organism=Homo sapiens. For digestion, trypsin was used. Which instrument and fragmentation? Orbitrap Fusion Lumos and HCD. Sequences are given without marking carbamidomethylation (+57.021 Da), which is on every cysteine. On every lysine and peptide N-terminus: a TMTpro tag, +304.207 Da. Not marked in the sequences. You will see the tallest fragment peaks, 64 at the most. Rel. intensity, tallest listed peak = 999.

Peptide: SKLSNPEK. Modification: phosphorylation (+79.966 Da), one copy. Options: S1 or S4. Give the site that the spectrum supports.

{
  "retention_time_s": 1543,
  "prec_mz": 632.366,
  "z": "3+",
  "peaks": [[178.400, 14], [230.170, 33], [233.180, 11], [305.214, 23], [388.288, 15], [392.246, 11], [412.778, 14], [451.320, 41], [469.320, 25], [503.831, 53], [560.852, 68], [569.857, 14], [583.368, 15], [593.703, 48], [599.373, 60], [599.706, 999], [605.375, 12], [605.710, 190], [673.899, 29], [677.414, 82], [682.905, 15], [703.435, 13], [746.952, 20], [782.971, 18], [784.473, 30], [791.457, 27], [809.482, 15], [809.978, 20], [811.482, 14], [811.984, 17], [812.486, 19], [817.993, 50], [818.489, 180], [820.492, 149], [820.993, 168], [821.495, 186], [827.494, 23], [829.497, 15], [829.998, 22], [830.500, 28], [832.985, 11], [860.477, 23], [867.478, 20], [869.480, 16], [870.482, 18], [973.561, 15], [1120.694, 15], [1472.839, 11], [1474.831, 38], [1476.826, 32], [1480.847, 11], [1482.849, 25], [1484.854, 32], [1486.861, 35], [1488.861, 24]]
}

The modification resides on S4; written in full, SKLS[+79.9663]NPEK. The ion evidence from b1+ at 392.246, b2++ at 412.778 and b3++ at 469.320 matches a modified S4 and not a modification on S1.

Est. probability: 0.99
Fragment assignments: {"305.214": "tag ion", "392.246": "b1+", "412.778": "b2++", "451.320": "y1+", "469.320": "b3++", "503.831": "b4-H3PO4++", "560.852": "b5-H3PO4++", "599.706": "precursor-H3PO4+++", "673.899": "b7-H3PO4++", "677.414": "y3+", "703.435": "y7-H3PO4++", "791.457": "y4+", "860.477": "y5-H3PO4+", "973.561": "y6-H3PO4+", "1120.694": "b5-H3PO4+"}